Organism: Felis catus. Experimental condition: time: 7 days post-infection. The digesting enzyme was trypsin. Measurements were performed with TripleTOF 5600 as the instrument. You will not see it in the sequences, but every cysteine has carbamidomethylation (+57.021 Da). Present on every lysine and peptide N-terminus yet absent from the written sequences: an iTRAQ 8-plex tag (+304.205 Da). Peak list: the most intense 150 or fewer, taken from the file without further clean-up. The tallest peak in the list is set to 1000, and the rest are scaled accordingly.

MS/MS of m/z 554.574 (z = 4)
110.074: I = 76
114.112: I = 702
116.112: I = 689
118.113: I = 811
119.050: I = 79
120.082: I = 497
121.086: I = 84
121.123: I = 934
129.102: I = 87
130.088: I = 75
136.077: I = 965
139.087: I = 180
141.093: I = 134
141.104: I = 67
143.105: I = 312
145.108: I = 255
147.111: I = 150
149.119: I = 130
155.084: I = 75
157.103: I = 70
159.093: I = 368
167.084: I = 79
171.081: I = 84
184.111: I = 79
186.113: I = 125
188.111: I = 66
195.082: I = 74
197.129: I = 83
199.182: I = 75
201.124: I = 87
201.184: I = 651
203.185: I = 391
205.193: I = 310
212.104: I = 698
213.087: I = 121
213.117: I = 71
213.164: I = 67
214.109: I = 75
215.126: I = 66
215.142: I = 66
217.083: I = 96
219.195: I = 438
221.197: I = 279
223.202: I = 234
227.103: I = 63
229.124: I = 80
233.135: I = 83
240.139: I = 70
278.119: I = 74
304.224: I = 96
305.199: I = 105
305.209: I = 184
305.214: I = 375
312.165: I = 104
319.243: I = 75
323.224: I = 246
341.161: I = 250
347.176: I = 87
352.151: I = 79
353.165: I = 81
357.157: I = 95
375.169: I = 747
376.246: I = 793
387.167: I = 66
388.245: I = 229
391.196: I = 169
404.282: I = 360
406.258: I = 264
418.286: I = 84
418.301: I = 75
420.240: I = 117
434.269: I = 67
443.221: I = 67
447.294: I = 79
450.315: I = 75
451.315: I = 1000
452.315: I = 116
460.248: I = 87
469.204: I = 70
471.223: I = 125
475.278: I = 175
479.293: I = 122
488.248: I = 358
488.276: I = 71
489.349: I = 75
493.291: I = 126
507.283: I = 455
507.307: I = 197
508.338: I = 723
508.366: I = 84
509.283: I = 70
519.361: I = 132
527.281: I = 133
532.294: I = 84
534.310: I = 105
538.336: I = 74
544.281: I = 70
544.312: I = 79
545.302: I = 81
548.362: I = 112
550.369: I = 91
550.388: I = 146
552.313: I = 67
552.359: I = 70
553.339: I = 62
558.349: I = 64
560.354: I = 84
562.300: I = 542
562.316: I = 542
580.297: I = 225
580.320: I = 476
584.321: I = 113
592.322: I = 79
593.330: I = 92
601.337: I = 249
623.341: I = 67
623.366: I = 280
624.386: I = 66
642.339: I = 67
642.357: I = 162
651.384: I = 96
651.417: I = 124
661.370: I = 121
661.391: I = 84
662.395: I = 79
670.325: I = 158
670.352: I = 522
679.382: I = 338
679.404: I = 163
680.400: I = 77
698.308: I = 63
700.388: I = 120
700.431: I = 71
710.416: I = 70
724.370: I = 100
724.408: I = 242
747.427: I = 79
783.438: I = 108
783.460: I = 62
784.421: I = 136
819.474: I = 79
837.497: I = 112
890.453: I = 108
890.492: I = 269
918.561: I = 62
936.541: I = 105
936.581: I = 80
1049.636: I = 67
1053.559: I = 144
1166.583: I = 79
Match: TSSVPNYLIVLTDGK [0.99]
Mods: only the fixed ones | Cleavages seen: 13 of 14 | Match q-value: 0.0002 | Organism: Felis catus | Neutral mass: 2214.267 Da
Peaks accounted for:
451.315 → y1
508.338 → y2
623.366 → y3
724.408 → y4
837.497 → y5
936.581 → y6
1049.636 → y7
406.258 → b1
493.291 → b2
580.320 → b3
679.382 → b4
890.492 → b6
1053.559 → b7
819.474 → y5-H2O
918.561 → y6-H2O
475.278 → b2-H2O
562.316 → b3-H2O
661.391 → b4-H2O
391.196 → NYL internal
488.248 → PNYL internal
601.337 → PNYLI internal
136.077 → immonium Y
305.214 → whole tag
114.112 → reporter
116.112 → reporter
118.113 → reporter
121.123 → reporter
452.315 → y1 isotope